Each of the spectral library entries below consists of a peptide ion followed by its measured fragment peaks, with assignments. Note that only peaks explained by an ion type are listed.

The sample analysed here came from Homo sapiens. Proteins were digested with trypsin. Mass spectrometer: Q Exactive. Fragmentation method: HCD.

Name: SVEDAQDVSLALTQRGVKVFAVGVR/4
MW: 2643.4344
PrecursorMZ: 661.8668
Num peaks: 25
187.108 40 b2
200.103 7 int(AQ)
227.066 7 int(ED-H2O)
244.093 10 int(QD)
245.076 11 int(ED)
315.130 16 int(DAQ)
430.156 7 int(DAQD)
501.316 6 y5
601.033 9 y17+++
648.383 13 y6
672.401 8 y19+++
708.927 18 y13++
738.760 7 y21+++
747.451 8 y7
765.468 24 y14++
800.986 49 y15++
820.119 9 y23+++
857.529 29 y16++
875.547 7 y8
892.536 7 y17-NH3++
901.045 100 y17++
950.580 34 y18++
1008.093 57 y19++
1063.616 8 y20-NH3++
1072.122 16 y20++
Certainty: 99%

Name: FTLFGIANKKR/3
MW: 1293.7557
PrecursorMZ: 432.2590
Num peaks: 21
120.081 100 imm(F)
175.119 12 y1
187.144 16 int(TL-CO)
215.139 8 int(TL)
221.128 24 a2
231.112 8 b2-H2O
233.164 13 int(LF-CO)
249.123 8 b2
261.159 5 int(LF)
308.698 5 y5++
318.180 8 int(LFG)
365.239 4 y6++
393.750 21 y7++
467.284 35 y8++
523.826 17 y9++
545.351 9 y4
574.350 8 y10++
616.388 27 y5
729.473 4 y6
786.492 31 y7
933.563 15 y8
Certainty: 99%

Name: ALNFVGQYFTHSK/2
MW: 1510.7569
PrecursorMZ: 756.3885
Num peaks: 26
110.072 15 imm(H)
120.081 22 imm(F)
129.103 19 y1-H2O
136.076 11 imm(Y)
147.113 6 y1
157.134 29 a2
185.129 26 b2
228.134 9 int(LN)
234.125 25 int(NF-CO)
234.146 10 y2
262.119 18 int(NF)
299.172 48 b3
361.187 11 int(NFV)
371.203 18 y3
418.245 18 a4
432.224 7 int(FVGQ)
446.240 20 b4
472.252 16 y4
619.320 15 y5
782.383 17 y6
910.446 7 y7
949.449 10 y8-H2O
967.464 100 y8
1066.532 46 y9
1213.602 17 y10
1327.643 10 y11
Certainty: 99%

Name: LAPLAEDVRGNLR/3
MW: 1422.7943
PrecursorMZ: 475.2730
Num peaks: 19
157.133 24 a2
175.119 13 y1
183.149 35 int(PL-CO)
185.128 13 b2
211.144 13 int(PL)
282.181 5 b3
288.202 4 y2
357.721 100 y6++
413.897 18 y11+++
459.267 5 y4
479.756 5 y8++
515.275 76 y9++
526.249 13 int(PLAED)
571.816 70 y10++
611.833 5 y11-NH3++
620.342 80 y11++
655.861 7 y12++
812.438 3 y7-NH3
1012.520 4 y9-NH3
Certainty: 99%

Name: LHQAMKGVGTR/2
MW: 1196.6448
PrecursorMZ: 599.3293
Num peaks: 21
110.071 33 imm(H)
175.119 8 y1
223.155 21 a2
251.150 94 b2
266.124 8 int(HQ)
379.207 31 b3
450.246 8 b4
465.252 8 y9-H2O++
465.746 13 y9-NH3++
474.257 13 y9++
489.277 19 y5
542.787 61 y10++
581.289 6 b5
590.327 5 p-H2O++
590.817 12 p-NH3++
617.372 15 y6
748.412 22 y7
819.449 61 y8
929.497 7 y9-H2O
930.484 18 y9-NH3
947.507 100 y9
Certainty: 99%

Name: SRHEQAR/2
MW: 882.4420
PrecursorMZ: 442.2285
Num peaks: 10
175.119 54 y1
227.113 57 b2-NH3
244.139 30 b2
319.654 53 b5++
320.662 52 y5++
374.216 34 y3
433.223 39 p-H2O++
433.715 100 p-NH3++
503.249 29 y4
640.309 88 y5
Certainty: 95%